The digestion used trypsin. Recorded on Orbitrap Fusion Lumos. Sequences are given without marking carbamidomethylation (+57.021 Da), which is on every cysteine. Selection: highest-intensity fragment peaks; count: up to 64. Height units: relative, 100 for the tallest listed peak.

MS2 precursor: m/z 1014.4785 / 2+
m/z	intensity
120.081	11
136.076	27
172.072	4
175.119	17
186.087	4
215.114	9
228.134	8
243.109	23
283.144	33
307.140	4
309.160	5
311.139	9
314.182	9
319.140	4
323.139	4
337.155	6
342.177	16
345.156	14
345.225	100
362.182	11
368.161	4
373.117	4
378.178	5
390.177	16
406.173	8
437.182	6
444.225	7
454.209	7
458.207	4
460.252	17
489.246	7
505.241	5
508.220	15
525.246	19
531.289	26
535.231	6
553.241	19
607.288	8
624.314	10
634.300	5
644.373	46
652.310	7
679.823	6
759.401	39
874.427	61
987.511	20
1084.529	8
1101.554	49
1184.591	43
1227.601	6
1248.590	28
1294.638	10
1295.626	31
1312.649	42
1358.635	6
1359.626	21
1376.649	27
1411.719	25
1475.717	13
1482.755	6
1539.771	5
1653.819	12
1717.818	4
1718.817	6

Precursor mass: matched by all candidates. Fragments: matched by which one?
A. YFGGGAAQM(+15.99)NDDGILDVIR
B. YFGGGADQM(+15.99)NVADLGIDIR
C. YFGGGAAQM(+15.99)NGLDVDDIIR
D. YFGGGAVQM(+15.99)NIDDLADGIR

Candidate D. In terms of matched b and y ions, the counts are 6 for A, 6 for B, 6 for C and 17 for D.

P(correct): 99%
Fragment annotation: immonium F = 120.08, immonium Y = 136.08, int(GGG) = 172.07, y1 = 175.12, int(GGA) = 186.09, int(VQ) = 228.13, int(GGGA) = 243.11, a2 = 283.14, b2 = 311.14, int(FGGG) = 319.14, y3 = 345.23, b3 = 368.16, y4 = 460.25, a6 = 525.25, y5 = 531.29, b6-H2O = 535.23, b6 = 553.24, a7 = 624.31, b7-H2O = 634.30, y6 = 644.37, b7 = 652.31, y12-H2O++ = 679.82, y7 = 759.40, y8 = 874.43, y9 = 987.51, y10-NH3 = 1084.53, y10 = 1101.55, y11-CH4SO = 1184.59, y11 = 1248.59, y12-CH4SO = 1312.65, y12-H2O = 1358.64, y12-NH3 = 1359.63, y12 = 1376.65, y13-CH4SO = 1411.72, y13 = 1475.72, y14-CH4SO = 1482.76, y15-CH4SO = 1539.77, y17-CH4SO = 1653.82, y17 = 1717.82, y17 M+1 = 1718.82